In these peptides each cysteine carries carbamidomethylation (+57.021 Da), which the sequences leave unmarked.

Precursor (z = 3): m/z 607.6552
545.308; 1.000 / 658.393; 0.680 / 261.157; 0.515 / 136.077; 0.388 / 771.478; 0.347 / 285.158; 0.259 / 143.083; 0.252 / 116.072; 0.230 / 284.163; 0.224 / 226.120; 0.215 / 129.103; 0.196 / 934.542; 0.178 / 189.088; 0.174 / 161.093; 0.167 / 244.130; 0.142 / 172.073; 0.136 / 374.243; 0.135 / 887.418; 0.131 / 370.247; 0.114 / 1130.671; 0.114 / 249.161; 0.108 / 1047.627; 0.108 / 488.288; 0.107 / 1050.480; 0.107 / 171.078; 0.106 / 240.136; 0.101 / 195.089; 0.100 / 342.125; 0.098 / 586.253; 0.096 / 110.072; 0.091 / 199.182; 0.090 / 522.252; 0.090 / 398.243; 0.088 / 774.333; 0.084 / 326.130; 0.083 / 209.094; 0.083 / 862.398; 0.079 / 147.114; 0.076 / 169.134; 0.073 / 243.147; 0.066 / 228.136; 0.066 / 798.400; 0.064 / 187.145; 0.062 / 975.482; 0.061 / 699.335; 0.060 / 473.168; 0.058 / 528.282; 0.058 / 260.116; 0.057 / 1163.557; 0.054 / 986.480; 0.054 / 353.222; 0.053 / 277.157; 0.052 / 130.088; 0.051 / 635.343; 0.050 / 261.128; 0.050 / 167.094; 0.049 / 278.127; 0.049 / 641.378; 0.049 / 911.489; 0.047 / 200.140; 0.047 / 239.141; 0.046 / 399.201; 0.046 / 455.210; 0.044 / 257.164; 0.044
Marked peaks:
y1 +K	147.114
y2 +N	261.157
y3 +I	374.243
y4 +N	488.288
y5 +G	545.308
y6 +L	658.393
y7 +L	771.478
y8 +Y	934.542
y9 +L	1047.627
b2 +ST	189.088
b7	774.333
b8 +L	887.418
b9 +Y	1050.480
b10 +L	1163.557
y1-H2O	129.103
y1-NH3	130.088
y2-H2O	243.147
y2-NH3	244.130
y5-NH3	528.282
y10-CH4SO	1130.671
b2-H2O	171.078
b3-H2O	284.163
b9-CH4SO	986.480
a2	161.093
int(GH-CO)	167.094
int(GN)	172.073
int(GH)	195.089
int(NI-CO)	200.140
int(NI)	228.136
int(LY-CO)	249.161
int(M(ox)L)	261.128
int(LY)	277.157
int(LGN)	285.158
int(MGH)	326.130
int(GHM(ox))	342.125
int(LLGN)	398.243
int(GNIN)	399.201
int(GHM(ox)L)	455.210
int(MGHM(ox))	473.168
imm(H)	110.072
imm(Y)	136.077
Ranked matches: {"STLMGHM(ox)LYLLGNINK": 0.50, "STLM(ox)GHMLYLLGNINK": 0.45}
Species: Homo sapiens; Observed mass: 1819.944 Da

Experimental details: The sample was sourced from Homo sapiens. Digestion of the proteins employed trypsin. Fragmentation was carried out by HCD.